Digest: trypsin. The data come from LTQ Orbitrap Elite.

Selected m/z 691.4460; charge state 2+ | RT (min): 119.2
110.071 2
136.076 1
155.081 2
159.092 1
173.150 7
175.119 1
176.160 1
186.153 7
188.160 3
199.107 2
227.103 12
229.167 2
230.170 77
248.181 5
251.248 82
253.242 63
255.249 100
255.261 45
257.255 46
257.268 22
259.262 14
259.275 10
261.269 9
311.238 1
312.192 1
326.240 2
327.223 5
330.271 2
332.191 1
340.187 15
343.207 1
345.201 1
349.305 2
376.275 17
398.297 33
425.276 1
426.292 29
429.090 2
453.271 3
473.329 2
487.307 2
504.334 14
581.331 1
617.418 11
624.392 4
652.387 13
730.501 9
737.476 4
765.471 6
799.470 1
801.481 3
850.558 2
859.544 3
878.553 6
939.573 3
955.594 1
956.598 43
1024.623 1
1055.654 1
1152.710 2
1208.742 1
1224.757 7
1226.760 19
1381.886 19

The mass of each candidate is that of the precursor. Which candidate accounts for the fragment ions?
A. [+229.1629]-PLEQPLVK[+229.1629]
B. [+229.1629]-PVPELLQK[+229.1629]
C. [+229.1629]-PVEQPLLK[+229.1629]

B = [+229.1629]-PVPELLQK[+229.1629]. Count the b and y ions that match: 3 for A, 11 for B and 5 for C.

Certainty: 0.99
Marked peaks: tag ion = 230.170, b1 = 327.223, int PEL = 340.187, y1 = 376.275, a2 = 398.297, b2 = 426.292, int PELL = 453.271, y2-NH3 = 487.307, y2 = 504.334, int PELLQ = 581.331, y3 = 617.418, a4 = 624.392, b4 = 652.387, y4 = 730.501, a5 = 737.476, b5 = 765.471, a6 = 850.558, y5 = 859.544, b6 = 878.553, y6-NH3 = 939.573, y6 = 956.598, prec = 1381.886